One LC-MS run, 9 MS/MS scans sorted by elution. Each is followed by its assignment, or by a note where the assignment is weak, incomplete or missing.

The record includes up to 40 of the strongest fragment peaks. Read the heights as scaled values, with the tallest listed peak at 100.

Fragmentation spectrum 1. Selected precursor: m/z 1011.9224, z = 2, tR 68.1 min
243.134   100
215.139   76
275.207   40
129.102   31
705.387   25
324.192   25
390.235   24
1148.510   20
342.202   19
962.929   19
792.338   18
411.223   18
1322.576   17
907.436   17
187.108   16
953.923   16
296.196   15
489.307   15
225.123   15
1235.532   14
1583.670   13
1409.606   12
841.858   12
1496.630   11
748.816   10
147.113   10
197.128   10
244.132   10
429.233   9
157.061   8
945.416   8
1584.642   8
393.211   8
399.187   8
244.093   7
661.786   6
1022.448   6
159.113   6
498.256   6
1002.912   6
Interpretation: ELVSSSSSGS[Phospho]DSDSEVDKK (fair); ELVSSSSS[Phospho]GSDSDSEVDKK (speculative)
Precursor neutral mass: 2021.830 Da
Peak labels (top candidate):
147.113  y1+
275.207  y2+
390.235  y3+
489.307  y4+
907.436  y8+
243.134  b2+
342.202  b3+
429.233  b4+
129.102  y1-H2O+
1148.510  y11-H3PO4+
1235.532  y12-H3PO4+
1322.576  y13-H3PO4+
661.786  y13-H3PO4++
1409.606  y14-H3PO4+
1496.630  y15-H3PO4+
748.816  y15-H3PO4++
1583.670  y16-H3PO4+
792.338  y16-H3PO4++
225.123  b2-H2O+
324.192  b3-H2O+
411.223  b4-H2O+
498.256  b5-H2O+
215.139  a2+
962.929  parent-H3PO4++
1002.912  parent-H2O++
159.113  internal VS-CO
187.108  internal VS

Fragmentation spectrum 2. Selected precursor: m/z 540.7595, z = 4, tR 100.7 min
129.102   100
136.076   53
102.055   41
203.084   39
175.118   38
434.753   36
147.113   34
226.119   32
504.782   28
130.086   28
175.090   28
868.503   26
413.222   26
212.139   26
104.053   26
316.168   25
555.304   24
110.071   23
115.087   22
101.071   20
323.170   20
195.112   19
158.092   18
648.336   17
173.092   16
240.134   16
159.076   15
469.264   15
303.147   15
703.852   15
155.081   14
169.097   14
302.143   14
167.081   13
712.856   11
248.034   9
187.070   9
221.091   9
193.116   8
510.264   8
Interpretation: MALPPQEDATAS[Phospho]PPRQKDK (firm)
Share of listed intensity explained: 57%; Precursor neutral mass: 2159.009 Da
Peak labels:
147.113  y1+
868.503  y7+
434.753  y7++
203.084  b2+
316.168  b3+
413.222  b4+
129.102  y1-H2O+
130.086  y1-NH3+
469.264  y8-H3PO4++
504.782  y9-H3PO4++
555.304  y10-H3PO4++
648.336  y12-H3PO4++
712.856  y13-H3PO4++
175.090  a2+
323.170  internal PPQ
101.071  immonium Q
102.055  immonium E
104.053  immonium M

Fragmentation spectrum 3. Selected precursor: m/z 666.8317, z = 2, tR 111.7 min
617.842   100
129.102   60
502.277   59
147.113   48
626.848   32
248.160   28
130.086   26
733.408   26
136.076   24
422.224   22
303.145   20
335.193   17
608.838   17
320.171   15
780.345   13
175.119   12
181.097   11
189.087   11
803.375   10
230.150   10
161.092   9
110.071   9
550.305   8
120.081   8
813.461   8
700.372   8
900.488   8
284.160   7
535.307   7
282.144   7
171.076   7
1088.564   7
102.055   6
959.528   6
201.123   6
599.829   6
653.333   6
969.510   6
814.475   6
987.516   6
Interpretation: YRLS[Phospho]PTLSSTK (firm)
Share of listed intensity explained: 77%; Precursor neutral mass: 1331.649 Da
Peak labels:
147.113  y1+
248.160  y2+
335.193  y3+
422.224  y4+
535.307  y5+
733.408  y7+
320.171  b2+
129.102  y1-H2O+
130.086  y1-NH3+
230.150  y2-H2O+
303.145  b2-NH3+
502.277  b4-H3PO4+
700.372  b6-H3PO4+
780.345  b6-H2O+
813.461  b7-H3PO4+
900.488  b8-H3PO4+
987.516  b9-H3PO4+
1088.564  b10-H3PO4+
617.842  parent-H3PO4++
161.092  internal ST-CO
171.076  internal ST-H2O
189.087  internal ST
201.123  internal LS
136.076  immonium Y

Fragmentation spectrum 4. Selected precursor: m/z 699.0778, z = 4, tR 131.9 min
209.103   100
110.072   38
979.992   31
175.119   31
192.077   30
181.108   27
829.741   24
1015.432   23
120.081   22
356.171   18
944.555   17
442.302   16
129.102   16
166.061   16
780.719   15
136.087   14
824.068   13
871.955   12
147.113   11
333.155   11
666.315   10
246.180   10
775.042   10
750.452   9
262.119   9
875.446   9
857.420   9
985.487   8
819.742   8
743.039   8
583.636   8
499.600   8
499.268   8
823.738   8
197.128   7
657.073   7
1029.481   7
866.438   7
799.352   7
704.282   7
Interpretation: AHFNAMFQPSS[Phospho]PTRRPGFSPTSHR (tentative); AHFNAMFQPS[Phospho]SPTRRPGFSPTSHR (speculative)
Precursor neutral mass: 2792.282 Da
Peak labels (top candidate):
175.119  y1+
985.487  y9+
499.268  y13+++
209.103  b2+
356.171  b3+
181.108  a2+
333.155  internal FNA
110.072  immonium H
120.081  immonium F
499.600  y13+++ M+1

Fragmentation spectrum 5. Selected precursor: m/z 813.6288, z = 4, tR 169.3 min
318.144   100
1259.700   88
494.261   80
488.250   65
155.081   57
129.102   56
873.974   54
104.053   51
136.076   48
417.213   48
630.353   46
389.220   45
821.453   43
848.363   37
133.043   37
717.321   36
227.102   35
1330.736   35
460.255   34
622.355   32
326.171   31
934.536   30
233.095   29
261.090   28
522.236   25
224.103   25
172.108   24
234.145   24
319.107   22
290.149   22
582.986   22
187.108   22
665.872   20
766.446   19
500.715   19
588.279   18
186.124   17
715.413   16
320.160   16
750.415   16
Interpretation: MEGKGDVMSTAC[Carbamidomethyl]GT[Phospho]PGYVAPEVLAQKPYSK (tentative); MEGKGDVMS[Phospho]TAC[Carbamidomethyl]GTPGYVAPEVLAQKPYSK (speculative); MEGKGDVMST[Phospho]AC[Carbamidomethyl]GTPGYVAPEVLAQKPYSK (speculative)
Precursor neutral mass: 3250.486 Da
Peak labels (top candidate):
234.145  y2+
494.261  y4+
622.355  y5+
750.415  y6+
821.453  y7+
934.536  y8+
1259.700  y11+
630.353  y11++
1330.736  y12+
665.872  y12++
873.974  y16++
582.986  y16+++
261.090  b2+
717.321  b7+
848.363  b8+
129.102  y1-H2O+
233.095  a2+
155.081  internal PG
186.124  internal GK
227.102  internal PE
318.144  internal PGY
320.160  internal GYV
326.171  internal PEV
389.220  internal KPY
417.213  internal PGYV
488.250  internal PGYVA
104.053  immonium M
133.043  immonium C(cam)
136.076  immonium Y

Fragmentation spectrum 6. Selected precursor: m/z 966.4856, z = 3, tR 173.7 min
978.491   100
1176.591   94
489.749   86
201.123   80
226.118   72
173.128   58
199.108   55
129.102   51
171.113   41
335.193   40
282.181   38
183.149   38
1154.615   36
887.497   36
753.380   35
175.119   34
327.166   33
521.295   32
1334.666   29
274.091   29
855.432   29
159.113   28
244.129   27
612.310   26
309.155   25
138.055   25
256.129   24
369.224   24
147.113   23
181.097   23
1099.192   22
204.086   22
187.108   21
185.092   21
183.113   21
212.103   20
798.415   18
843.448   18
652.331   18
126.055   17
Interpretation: LSVGSVTSRPST[Phospho]PTLGTPTPQTMSVSTK (tentative); LSVGSVTSRPS[Phospho]TPTLGTPTPQTMSVSTK (speculative); LSVGSVTSRPSTPT[Phospho]LGTPTPQTMSVSTK (speculative)
Precursor neutral mass: 2896.435 Da
Peak labels (top candidate):
147.113  y1+
335.193  y3+
521.295  y5+
652.331  y6+
753.380  y7+
978.491  y9+
489.749  y9++
1176.591  y11+
1334.666  y13+
201.123  b2+
887.497  b9+
129.102  y1-H2O+
183.113  b2-H2O+
282.181  b3-H2O+
1154.615  b12-H3PO4+
173.128  a2+
159.113  internal SV-CO
171.113  internal LG
181.097  internal PT-H2O
185.092  internal PS
187.108  internal SV
199.108  internal PT
226.118  internal PQ
244.129  internal SVG
256.129  internal GTP
309.155  internal TPQ-H2O
327.166  internal TPQ

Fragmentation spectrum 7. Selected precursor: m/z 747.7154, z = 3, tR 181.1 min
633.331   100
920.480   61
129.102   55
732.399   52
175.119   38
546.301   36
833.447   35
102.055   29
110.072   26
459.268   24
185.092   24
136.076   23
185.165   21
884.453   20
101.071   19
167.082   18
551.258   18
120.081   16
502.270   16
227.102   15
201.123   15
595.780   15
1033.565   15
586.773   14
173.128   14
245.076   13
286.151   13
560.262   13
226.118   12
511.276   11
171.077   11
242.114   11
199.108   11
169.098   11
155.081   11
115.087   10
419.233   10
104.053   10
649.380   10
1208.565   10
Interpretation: SGS[Phospho]PGRVLTTTALSTVSSGVQR (tentative); S[Phospho]GSPGRVLTTTALSTVSSGVQR (speculative); SGSPGRVLT[Phospho]TTALSTVSSGVQR (speculative)
Precursor neutral mass: 2240.124 Da
Peak labels (top candidate):
175.119  y1+
459.268  y4+
546.301  y5+
633.331  y6+
732.399  y7+
833.447  y8+
920.480  y9+
1033.565  y10+
1208.565  b12+
286.151  y2-NH3+
419.233  b9-H3PO4++
560.262  b11-H2O++
595.780  b12-H2O++
155.081  internal PG
173.128  internal LS-CO
201.123  internal LS
101.071  immonium Q

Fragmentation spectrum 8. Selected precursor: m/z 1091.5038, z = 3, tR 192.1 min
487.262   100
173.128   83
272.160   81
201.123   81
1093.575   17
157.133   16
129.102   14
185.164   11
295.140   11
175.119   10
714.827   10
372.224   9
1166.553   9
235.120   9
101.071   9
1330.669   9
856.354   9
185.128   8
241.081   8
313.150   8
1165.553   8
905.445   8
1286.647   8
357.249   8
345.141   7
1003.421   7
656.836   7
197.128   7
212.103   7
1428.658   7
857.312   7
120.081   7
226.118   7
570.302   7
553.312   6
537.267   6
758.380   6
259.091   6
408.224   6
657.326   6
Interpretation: TVAISDAAQLPHDYC[Carbamidomethyl]TTPGGTLFSTT[Phospho]PGGTR (fair); TVAISDAAQLPHDYC[Carbamidomethyl]TTPGGTLFS[Phospho]TTPGGTR (speculative)
Precursor neutral mass: 3271.490 Da
Peak labels (top candidate):
175.119  y1+
487.262  y5+
856.354  y8+
1003.421  y9+
1428.658  y14+
714.827  y14++
201.123  b2+
272.160  b3+
570.302  y6-H3PO4+
758.380  y8-H3PO4+
905.445  y9-H3PO4+
1330.669  y14-H3PO4+
173.128  a2+
157.133  internal AI-CO
185.128  internal AI
212.103  internal PGG
235.120  internal PH
313.150  internal TPGG
345.141  internal SDAA
101.071  immonium Q
120.081  immonium F

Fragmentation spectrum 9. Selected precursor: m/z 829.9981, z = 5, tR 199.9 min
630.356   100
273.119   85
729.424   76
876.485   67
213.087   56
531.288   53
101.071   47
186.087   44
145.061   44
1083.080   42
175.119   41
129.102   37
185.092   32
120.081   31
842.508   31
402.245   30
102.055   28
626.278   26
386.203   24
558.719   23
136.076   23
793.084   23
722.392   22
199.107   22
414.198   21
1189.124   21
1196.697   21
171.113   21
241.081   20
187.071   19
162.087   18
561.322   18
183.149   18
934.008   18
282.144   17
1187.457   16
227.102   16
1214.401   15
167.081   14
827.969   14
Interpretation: EEGSLS[Phospho]DTEADAVSGQLPDPTTNPSAGKDGPSLLVVEQVR (tentative); EEGS[Phospho]LSDTEADAVSGQLPDPTTNPSAGKDGPSLLVVEQVR (speculative); EEGSLSDT[Phospho]EADAVSGQLPDPTTNPSAGKDGPSLLVVEQVR (speculative); EEGSLSDTEADAVS[Phospho]GQLPDPTTNPSAGKDGPSLLVVEQVR (speculative)
Precursor neutral mass: 4144.954 Da
Peak labels (top candidate):
175.119  y1+
402.245  y3+
531.288  y4+
630.356  y5+
729.424  y6+
842.508  y7+
1196.697  y11+
876.485  y17++
1083.080  y21++
722.392  y21+++
1189.124  y23++
793.084  y23+++
1214.401  b11+
241.081  b2-H2O+
102.055  a1+
145.061  internal GS
167.081  internal PS-H2O
171.113  internal AV
185.092  internal PS
186.087  internal GQ
187.071  internal EG
199.107  internal PT
213.087  internal PD
273.119  internal SGQ
386.203  internal SGQL
414.198  internal PTTN
626.278  internal PDPTTN
101.071  immonium Q

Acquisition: The sample material stems from Homo sapiens. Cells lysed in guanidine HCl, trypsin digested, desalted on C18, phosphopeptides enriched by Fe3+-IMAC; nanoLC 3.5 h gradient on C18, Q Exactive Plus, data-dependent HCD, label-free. Experimental condition: health: multiple myeloma; strain: AMO-1; extract: phosphopeptide enrichment (Fe3+-IMAC). Cleavage enzyme: trypsin. Spectra were acquired by HCD fragmentation; the instrument was Q Exactive Plus.